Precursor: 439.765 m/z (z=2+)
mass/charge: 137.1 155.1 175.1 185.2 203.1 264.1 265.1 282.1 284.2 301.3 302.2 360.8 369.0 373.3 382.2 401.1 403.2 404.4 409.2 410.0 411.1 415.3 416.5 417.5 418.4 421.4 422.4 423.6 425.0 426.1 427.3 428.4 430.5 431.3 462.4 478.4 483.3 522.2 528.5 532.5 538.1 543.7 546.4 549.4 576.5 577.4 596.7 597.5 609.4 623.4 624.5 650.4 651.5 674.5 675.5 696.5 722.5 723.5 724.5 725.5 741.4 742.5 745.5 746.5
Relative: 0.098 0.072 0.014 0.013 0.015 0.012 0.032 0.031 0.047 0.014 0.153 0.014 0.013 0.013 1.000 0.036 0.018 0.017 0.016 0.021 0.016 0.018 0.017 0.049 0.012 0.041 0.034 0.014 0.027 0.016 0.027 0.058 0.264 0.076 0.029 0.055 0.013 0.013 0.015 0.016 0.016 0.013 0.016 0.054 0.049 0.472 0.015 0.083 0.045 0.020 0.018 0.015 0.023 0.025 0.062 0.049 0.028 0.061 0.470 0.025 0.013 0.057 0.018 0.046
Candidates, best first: {"DR(+10)PVVFK(+8)": "confident"}
Molecular formula: C28[13C]12H65N5[15N]6O10
Explained intensity: 71%
Protein's organism: Staphylococcus aureus
Precursor neutral mass: 877.515 Da
Residues the ladder does not order: P3-V4
Fragment matches:
382.2 → y_6^2+
577.4 → b_5
724.5 → b_6
430.5 → precursor-H2O^2+
302.2 → y_2
137.1 → y_1-H2O
597.5 → y_5
155.1 → y_1
478.4 → b_4
549.4 → a_5
696.5 → a_6
284.2 → y_2-H2O
746.5 → y_6-NH3
265.1 → b_2-NH3
282.1 → b_2
725.5 → b_6 13C

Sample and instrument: Species: Staphylococcus aureus subsp. aureus str. Newman. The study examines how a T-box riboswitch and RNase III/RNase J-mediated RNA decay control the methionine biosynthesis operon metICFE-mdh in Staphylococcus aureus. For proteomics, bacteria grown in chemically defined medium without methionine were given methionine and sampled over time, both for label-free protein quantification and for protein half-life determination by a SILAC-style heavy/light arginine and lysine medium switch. Digestion: trypsin. Spectra were acquired by CID fragmentation. The fragment scans are low resolution (about ±0.5 m/z).